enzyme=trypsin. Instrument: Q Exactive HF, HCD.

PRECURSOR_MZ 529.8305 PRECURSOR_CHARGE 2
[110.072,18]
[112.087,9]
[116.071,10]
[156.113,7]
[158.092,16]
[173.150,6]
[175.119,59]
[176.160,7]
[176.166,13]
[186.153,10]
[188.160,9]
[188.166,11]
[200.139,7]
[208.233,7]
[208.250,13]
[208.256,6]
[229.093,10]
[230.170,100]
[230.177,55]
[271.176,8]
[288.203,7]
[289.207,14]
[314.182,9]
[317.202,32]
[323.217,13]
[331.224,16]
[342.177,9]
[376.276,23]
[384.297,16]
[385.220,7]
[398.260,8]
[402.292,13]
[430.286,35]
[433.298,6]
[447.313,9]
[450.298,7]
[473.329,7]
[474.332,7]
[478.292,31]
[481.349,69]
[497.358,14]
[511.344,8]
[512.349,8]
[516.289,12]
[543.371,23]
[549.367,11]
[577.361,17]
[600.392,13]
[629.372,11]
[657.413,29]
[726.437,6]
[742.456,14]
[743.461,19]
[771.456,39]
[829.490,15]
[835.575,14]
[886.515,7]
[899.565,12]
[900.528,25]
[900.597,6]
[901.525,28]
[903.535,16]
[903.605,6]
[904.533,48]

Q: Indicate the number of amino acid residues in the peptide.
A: Residue count: 8.

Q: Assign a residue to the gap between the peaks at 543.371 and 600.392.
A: Gap: 57.021 | Match: glycine (G) | Residue mass: 57.021

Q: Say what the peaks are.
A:
175.12  y1
288.20  y2
516.29  y5
629.37  y6
742.46  y7
317.20  b1
430.29  b2
543.37  b3
600.39  b4
657.41  b5
771.46  b6
158.09  y1-NH3
271.18  y2-NH3
385.22  y3-NH3
289.21  a1
402.29  a2
743.46  a6
229.09  GGN internal
342.18  LGGN internal
112.09  R-NH3 immonium
230.17  cleaved tag

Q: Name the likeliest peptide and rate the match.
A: (tmt)-SLLGGNIR
Confidence: confident

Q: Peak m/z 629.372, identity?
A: At m/z 629.372: y6, corresponding to the last 6 residues (LGGNIR), charge 1+.

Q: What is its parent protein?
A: Fatty acid CoA ligase Acsl3 (ACSL3, O95573), residues 439 to 446.

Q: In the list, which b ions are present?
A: b1, b2, b3, b4, b5 and b6.